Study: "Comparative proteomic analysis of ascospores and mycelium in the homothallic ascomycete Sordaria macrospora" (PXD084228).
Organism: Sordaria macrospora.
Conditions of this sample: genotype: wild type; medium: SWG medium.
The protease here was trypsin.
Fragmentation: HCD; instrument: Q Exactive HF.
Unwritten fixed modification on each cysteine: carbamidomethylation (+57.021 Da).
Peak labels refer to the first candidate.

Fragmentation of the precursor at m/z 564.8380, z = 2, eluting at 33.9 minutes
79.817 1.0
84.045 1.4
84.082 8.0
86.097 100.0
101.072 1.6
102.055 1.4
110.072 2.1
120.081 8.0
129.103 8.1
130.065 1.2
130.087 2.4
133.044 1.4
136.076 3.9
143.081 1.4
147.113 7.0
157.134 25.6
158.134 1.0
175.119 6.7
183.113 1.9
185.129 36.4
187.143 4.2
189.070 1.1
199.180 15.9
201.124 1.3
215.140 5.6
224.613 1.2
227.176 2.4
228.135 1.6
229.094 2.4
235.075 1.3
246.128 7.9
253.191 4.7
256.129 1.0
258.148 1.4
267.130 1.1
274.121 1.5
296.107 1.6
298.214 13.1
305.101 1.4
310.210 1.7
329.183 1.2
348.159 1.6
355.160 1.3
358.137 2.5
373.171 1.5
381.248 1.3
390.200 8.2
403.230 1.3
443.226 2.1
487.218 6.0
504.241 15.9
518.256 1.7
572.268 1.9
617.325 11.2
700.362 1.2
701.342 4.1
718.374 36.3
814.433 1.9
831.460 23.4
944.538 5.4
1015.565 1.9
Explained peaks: 147.113 -> y1 +K, 390.200 -> y3 +NE, 504.241 -> y4 +N, 617.325 -> y5 +I, 718.374 -> y6 +T, 831.460 -> y7 +I, 944.538 -> y8 +I, 1015.565 -> y9 +A, 185.129 -> b2 +LA, 298.214 -> b3 +I, 129.103 -> y1-H2O, 130.087 -> y1-NH3, 258.148 -> y2-H2O, 373.171 -> y3-NH3, 487.218 -> y4-NH3, 700.362 -> y6-H2O, 701.342 -> y6-NH3, 814.433 -> y7-NH3, 157.134 -> a2, 187.143 -> IT-CO internal, 199.180 -> II-CO internal, 215.140 -> IT internal, 227.176 -> II internal, 228.135 -> IN internal, 229.094 -> NN internal, 329.183 -> TIN internal, 358.137 -> NNE internal, 443.226 -> TINN internal, 84.045 -> E-H2O immonium, 84.082 -> K-NH3 immonium, 86.097 -> L/I immonium, 102.055 -> E immonium
Proposed peptide: LAIITINNEK
Match probability: 0.99
Other contenders: none in contention
Matched intensity: 85% | Backbone bonds with an ion: 8 of 9 | Protein: 3,2-trans-enoyl-CoA isomerase (SMACR_06710, A0A8S8ZPV2) | Observed mass: 1127.661 Da